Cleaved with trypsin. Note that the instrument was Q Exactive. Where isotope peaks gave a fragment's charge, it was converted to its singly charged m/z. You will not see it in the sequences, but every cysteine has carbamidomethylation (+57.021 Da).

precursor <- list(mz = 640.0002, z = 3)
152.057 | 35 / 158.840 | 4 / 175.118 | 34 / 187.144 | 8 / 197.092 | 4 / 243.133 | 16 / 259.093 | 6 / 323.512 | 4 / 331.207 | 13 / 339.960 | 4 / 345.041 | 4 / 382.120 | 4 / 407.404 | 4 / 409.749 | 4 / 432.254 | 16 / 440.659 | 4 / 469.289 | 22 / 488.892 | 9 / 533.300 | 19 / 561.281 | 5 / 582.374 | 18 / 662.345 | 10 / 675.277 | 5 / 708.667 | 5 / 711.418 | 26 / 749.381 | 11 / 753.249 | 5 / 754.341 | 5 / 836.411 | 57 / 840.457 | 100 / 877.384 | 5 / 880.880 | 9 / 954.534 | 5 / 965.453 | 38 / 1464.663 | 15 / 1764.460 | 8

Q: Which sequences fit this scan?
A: RLAQLEELESSETTGVR
Confidence: 99%
Other possibilities: none close

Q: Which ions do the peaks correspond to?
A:
* 840.457 = b7
* 836.411 = y8
* 965.453 = y9
* 175.118 = y1
* 711.418 = b6
* 469.289 = b4
* 533.300 = y5
* 582.374 = b5
* 243.133 = int. LE
* 432.254 = y4
* 331.207 = y3
* 749.381 = y7
* 662.345 = y6
* 259.093 = int. EE

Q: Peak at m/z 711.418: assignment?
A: What appears at m/z 711.418 is b6, namely the first 6 residues (RLAQLE), charge 1+.

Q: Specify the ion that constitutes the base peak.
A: The signal at m/z 840.457 corresponds to b7, namely the first 7 residues (RLAQLEE), charge 1+.